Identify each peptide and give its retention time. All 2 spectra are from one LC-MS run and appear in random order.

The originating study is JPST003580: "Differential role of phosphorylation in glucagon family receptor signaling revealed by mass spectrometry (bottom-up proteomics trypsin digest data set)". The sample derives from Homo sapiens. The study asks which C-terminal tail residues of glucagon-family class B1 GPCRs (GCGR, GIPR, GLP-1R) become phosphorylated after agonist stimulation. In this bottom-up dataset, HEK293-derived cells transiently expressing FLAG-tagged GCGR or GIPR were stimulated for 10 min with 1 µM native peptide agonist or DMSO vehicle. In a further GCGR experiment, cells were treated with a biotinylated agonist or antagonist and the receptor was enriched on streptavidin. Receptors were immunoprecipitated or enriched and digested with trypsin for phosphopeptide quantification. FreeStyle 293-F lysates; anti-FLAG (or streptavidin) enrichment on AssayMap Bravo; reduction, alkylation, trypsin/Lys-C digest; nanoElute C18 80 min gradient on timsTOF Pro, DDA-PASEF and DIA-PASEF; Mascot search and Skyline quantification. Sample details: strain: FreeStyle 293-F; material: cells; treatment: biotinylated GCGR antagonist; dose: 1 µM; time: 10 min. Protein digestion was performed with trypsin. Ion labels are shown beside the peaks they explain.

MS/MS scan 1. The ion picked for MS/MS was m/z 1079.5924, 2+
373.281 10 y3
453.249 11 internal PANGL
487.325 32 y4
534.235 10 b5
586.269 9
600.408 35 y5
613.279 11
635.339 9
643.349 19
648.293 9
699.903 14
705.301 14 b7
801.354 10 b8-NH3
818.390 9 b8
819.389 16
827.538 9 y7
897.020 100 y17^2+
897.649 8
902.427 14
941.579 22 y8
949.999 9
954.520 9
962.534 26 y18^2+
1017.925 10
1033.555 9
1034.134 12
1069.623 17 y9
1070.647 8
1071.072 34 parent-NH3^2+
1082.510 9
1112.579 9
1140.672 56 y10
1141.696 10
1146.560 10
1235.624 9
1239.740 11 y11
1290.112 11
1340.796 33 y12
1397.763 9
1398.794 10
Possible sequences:
- SFMPANGLTVAQNQVLNLIK 99%
RT (min): 70.3

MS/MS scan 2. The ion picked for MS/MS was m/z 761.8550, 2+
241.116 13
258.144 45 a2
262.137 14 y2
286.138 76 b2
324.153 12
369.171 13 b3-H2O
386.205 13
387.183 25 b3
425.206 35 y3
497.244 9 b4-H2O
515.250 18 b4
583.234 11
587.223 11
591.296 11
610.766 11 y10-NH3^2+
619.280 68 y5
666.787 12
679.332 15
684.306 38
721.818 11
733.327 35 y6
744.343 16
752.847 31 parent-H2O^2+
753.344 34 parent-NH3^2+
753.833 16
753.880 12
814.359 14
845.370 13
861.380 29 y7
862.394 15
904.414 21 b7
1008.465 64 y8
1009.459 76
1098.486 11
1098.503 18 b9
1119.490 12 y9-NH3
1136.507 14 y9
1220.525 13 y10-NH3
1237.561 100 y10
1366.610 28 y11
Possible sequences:
- (+57.02)-VETQFQNGHYDK 90%
RT (min): 22.5